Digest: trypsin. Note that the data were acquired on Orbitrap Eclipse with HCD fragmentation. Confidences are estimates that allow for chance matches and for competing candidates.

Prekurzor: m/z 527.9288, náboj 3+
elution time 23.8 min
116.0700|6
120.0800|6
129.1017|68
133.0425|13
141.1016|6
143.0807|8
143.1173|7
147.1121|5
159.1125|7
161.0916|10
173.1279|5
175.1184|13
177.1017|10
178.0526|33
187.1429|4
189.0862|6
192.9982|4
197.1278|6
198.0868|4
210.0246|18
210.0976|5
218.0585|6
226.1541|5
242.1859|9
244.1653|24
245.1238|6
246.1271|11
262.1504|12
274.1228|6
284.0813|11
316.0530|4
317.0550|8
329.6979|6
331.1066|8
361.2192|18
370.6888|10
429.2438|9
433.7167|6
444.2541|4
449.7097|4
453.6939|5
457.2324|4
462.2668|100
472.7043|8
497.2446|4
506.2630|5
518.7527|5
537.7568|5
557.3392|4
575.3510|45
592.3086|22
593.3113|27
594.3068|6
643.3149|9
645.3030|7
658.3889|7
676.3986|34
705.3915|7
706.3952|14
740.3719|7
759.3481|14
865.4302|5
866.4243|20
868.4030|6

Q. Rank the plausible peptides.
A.
1. IKGC[+57.0215]ADNM[+15.9949]TLTVSR (prob. 98%)

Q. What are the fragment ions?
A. y1 175.12 | y2 262.15 | y3 361.22 | y4 462.27 | y5 575.35 | y6 676.40 | b2 242.19 | b6 645.30 | b7 759.35 | b8^2 453.69 | y2-17 245.12 | y4-18 444.25 | y5-18 557.34 | y6-18 658.39 | y6-18^2 329.70 | b3-18^2 141.10 | C(cam) immonium 133.04